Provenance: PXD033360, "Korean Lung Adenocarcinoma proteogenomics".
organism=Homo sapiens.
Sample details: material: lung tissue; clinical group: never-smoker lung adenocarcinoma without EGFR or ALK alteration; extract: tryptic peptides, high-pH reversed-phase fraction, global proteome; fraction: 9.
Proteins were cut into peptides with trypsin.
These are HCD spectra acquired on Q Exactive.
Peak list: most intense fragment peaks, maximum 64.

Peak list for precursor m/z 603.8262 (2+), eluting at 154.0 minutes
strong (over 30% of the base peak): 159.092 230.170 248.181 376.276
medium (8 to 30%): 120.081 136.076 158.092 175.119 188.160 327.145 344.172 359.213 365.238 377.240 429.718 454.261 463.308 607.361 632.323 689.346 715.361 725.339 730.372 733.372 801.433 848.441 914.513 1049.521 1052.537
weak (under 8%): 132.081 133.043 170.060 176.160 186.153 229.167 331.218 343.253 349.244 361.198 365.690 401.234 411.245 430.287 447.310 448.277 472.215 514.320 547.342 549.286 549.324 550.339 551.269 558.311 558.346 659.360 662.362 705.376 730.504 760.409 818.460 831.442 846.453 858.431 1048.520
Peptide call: [+229.1629]-EWSTIWR
Probability: 0.99
Modified residues: a TMT 6/10/11-plex tag on the N-terminus
Error: -1.4 ppm
Backbone bonds with an ion: 6 of 6
Protein match: Dedicator of cytokinesis protein 1 (DOCK1, Q14185)
Position in protein: 98-104
Protein's organism: Homo sapiens
Measured neutral mass: 1205.638 Da
Order not fixed by the main ion series: none
Annotation: 158.092: y1-NH3, 159.092: W immonium, 175.119: y1, 230.170: whole tag, 331.218: a1, 344.172: y2-NH3, 359.213: b1, 361.198: y2, 632.323: b3, 662.362: y5, 705.376: a4, 715.361: b4-H2O, 733.372: b4, 818.460: a5, 846.453: b5, 848.441: y6